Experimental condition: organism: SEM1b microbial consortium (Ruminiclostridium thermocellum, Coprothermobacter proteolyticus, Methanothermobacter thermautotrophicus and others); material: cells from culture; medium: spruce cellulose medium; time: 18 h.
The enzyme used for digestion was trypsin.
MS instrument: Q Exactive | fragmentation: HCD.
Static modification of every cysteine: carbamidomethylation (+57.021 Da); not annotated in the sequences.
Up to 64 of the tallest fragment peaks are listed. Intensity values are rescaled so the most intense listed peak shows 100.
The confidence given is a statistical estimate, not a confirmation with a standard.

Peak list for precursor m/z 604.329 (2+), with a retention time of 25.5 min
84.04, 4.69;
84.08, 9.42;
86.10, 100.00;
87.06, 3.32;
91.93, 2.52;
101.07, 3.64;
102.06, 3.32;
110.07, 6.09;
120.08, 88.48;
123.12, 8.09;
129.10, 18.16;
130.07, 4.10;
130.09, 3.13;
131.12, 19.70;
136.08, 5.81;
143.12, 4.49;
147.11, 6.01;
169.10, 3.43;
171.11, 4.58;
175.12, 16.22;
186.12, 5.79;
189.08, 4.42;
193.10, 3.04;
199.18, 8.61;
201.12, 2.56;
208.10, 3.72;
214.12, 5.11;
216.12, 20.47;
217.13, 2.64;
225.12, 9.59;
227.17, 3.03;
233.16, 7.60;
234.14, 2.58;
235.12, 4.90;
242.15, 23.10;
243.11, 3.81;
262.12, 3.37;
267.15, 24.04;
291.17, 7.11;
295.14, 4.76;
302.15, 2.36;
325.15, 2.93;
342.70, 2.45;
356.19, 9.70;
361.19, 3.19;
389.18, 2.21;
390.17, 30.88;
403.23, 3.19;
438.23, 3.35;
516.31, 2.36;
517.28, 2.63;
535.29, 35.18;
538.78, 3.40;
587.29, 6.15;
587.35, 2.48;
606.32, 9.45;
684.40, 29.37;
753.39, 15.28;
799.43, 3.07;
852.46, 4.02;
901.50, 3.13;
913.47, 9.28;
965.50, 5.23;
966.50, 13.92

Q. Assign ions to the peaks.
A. imm. Q-NH3 = 84.04, imm. K-NH3 = 84.08, imm. L/I = 86.10, imm. N = 87.06, imm. Q = 101.07, imm. F = 120.08, y1-H2O = 129.10, y1-NH3 = 130.09, y1 = 147.11, AP internal = 169.10, NV-CO internal = 186.12, NV internal = 214.12, b2-NH3 = 225.12, y2 = 234.14, b2 = 242.15, QN internal = 243.11, y3 = 291.17, PFG internal = 302.15, b3 = 356.19, NVF internal = 361.19, PFGS internal = 389.18, y4 = 438.23, y5-H2O = 517.28, y5 = 535.29, y10-H2O++ = 538.78, y6 = 606.32, y7 = 753.39, y8 = 852.46, y9 = 966.50

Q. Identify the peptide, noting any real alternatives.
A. IQNVFAPFGSK, 0.99

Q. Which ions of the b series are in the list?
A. b2 and b3.

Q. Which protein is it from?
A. signal-recognition-particle GTPase (COPRO5265_0698, B5Y8E9, Coprothermobacter proteolyticus), residues 9 to 19.

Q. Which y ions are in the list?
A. y1, y2, y3, y4, y5, y6, y7, y8 and y9.